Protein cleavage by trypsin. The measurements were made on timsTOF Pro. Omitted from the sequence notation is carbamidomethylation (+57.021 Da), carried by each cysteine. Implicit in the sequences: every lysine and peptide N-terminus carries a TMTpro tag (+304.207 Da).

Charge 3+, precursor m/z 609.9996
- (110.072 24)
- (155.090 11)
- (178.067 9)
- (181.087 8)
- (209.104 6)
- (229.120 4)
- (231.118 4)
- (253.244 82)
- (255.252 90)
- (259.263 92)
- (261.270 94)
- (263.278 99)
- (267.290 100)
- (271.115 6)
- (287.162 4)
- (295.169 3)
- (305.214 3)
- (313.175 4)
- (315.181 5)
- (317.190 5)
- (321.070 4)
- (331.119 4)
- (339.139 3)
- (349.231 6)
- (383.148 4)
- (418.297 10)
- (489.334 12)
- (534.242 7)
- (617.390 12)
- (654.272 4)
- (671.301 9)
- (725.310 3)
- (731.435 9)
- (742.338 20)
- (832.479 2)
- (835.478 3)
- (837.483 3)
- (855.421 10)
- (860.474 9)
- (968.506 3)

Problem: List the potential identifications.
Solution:
  LAQNELIAHCQAR (confidence 99%)

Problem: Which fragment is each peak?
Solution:
mz,ion
110.072,imm H
305.214,tag ion
418.297,b1
489.334,b2
534.242,y4
617.390,b3
654.272,y5-NH3
671.301,y5
725.310,y6-NH3
731.435,b4
742.338,y6
832.479,a5
855.421,y7
860.474,b5
968.506,y8

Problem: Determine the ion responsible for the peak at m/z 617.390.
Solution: For m/z 617.390, the assignment is b3: the first 3 residues (LAQ), charge 1+.